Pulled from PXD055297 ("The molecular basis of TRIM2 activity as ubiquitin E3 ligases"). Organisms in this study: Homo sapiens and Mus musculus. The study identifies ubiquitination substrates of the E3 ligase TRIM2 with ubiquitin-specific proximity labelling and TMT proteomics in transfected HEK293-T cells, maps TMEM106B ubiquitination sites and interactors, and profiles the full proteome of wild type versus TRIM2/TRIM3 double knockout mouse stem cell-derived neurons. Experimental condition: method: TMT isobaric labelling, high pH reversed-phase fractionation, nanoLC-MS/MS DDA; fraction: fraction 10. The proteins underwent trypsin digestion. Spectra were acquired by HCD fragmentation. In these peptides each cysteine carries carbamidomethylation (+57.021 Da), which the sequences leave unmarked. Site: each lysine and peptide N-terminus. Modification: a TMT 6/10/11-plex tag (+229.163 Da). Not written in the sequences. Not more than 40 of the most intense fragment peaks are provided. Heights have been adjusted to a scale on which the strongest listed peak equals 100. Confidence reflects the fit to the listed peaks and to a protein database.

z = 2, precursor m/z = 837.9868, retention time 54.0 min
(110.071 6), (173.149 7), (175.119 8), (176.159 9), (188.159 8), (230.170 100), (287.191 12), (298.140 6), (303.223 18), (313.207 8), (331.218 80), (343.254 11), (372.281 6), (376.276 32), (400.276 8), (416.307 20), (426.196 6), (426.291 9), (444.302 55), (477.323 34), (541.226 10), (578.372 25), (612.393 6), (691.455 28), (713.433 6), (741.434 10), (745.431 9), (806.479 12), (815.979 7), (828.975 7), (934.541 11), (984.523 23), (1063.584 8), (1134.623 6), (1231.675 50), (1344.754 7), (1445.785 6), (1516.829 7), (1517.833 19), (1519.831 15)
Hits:
#1 TLPAEQDLTTK, 0.99
Calculated monoisotopic mass: 1673.9605 Da
Precursor mass error: -0.9 ppm
Matched intensity: 78%
Backbone bonds with an ion: 10 of 10
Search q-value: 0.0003
Specificity: one end was not made by the enzyme
Order not shown by the fragments: none
Annotated peaks: 230.170 (whole tag); 331.218 (b1+); 444.302 (b2+); 1231.675 (y9+); 477.323 (y2+); 376.276 (y1+); 691.455 (y4+); 578.372 (y3+); 984.523 (b7+); 416.307 (a2+); 303.223 (a1+); 806.479 (y5+); 934.541 (y6+); 741.434 (b5+); 541.226 (internal PAEQD); 426.291 (b2-H2O+); 1063.584 (y7+); 1344.754 (y10+); 828.975 (precursor-H2O++); 1134.623 (y8+); 298.140 (internal PAE); 612.393 (b4+); 426.196 (internal PAEQ)